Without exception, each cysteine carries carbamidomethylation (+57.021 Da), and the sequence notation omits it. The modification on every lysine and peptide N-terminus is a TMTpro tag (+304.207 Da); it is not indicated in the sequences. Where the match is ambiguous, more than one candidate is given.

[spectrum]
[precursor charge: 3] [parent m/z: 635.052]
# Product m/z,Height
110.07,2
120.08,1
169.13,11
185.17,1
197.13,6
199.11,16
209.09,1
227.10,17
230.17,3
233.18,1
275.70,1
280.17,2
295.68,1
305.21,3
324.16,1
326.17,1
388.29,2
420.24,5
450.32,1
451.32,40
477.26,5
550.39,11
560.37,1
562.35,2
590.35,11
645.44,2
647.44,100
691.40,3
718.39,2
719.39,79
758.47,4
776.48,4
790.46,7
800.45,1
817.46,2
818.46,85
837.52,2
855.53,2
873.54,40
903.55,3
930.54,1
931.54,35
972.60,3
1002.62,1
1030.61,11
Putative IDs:
* DGLEVIVPEPVK 99%
Modifications: only the fixed ones
Calculated mass: 1902.1323 Da
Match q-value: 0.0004
Taxon: Python bivittatus
Order not fixed by the main ion series: none
Fragment assignments: int(VP-CO) at 169.13, int(VP) at 197.13, int(PE-CO) at 199.11, int(PE-H2O) at 209.09, int(PE) at 227.10, y2++ at 275.70, cleaved tag at 305.21, int(PEP) at 324.16, int(VPE) at 326.17, b1 at 420.24, y1 at 451.32, b2 at 477.26, y2 at 550.39, a3 at 562.35, b3 at 590.35, y3 at 647.44, a4 at 691.40, b4 at 719.39, y4-H2O at 758.47, y4 at 776.48, a5 at 790.46, b5-H2O at 800.45, b5 at 818.46, y5-H2O at 855.53, y5 at 873.54, a6 at 903.55, b6 at 931.54, y6 at 972.60, a7 at 1002.62, b7 at 1030.61

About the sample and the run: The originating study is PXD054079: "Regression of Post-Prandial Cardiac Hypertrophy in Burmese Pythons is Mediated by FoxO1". The sample comes from Python bivittatus. Ventricle lysed in SDS buffer, reduced/alkylated, SP3 digestion with Lys-C/trypsin, TMTpro 16-plex labelling, high-pH reversed-phase fractionation into 12 fractions, nano C18 LC on Q Exactive HF-X, HCD MS2 data-dependent top-15. Recorded for this sample: material: heart ventricle tissue; mixed: pooled feeding timepoints (TMT multiplex). The digestion used trypsin. These spectra were measured on Q Exactive HF-X. The peak lists were processed by MaxQuant, which moves fragments of known charge to their 1+ m/z.